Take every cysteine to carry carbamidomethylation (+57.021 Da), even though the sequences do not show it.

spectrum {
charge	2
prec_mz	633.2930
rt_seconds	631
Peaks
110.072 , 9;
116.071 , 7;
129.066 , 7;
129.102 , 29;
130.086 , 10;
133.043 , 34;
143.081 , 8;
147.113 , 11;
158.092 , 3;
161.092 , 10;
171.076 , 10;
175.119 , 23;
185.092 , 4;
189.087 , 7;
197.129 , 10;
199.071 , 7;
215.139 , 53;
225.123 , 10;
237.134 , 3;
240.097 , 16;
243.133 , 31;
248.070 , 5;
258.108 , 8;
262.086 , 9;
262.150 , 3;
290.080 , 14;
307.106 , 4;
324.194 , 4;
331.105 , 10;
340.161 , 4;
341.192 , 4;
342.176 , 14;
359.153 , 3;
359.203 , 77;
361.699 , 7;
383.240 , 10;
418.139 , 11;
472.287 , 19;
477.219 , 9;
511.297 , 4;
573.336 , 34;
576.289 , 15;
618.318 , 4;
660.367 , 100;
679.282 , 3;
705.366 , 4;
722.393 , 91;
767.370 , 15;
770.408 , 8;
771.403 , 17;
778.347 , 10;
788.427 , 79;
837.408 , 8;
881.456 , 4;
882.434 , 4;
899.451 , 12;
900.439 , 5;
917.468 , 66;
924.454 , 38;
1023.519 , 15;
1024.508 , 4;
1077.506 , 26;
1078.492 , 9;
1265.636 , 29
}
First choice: TSCEQSTLPSR
Confidence in the match: 0.99
Theoretical neutral mass: 1264.5718 Da; Precursor error: -0.3 ppm; Share of listed intensity explained: 62%; Bonds covered: 9 of 10; From protein: Microsomal triglyceride transfer protein large subunit (551250, A0A7M7R9P8); Location: 197-207; Protein's organism: Apis mellifera; Precursor neutral mass: 1264.571 Da; Order taken from the database: T1-S2
Ions assigned: 175.119 = y1, 262.150 = y2, 359.203 = y3, 472.287 = y4, 573.336 = y5, 660.367 = y6, 788.427 = y7, 917.468 = y8, 1077.506 = y9, 189.087 = b2, 158.092 = y1-NH3, 341.192 = y3-H2O, 342.176 = y3-NH3, 770.408 = y7-H2O, 771.403 = y7-NH3, 899.451 = y8-H2O, 900.439 = y8-NH3, 171.076 = b2-H2O, 331.105 = b3-H2O, 161.092 = a2, 185.092 = internal PS, 197.129 = internal TL-H2O, 215.139 = internal TL, 240.097 = internal EQ-H2O, 248.070 = internal SC, 258.108 = internal EQ, 262.086 = internal CE-CO, 290.080 = internal CE, 418.139 = internal CEQ, 133.043 = immonium C(cam)
Probably co-isolated: ELVSDPNQHVK (2+, m/z 633.33): 147.113 = y1, 243.133 = b2, 383.240 = y3, 511.297 = y4, 722.393 = y6, 924.454 = y8, 1023.519 = y9

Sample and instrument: This sample is of Apis mellifera origin. The digesting enzyme was trypsin. Spectrometer: Q Exactive.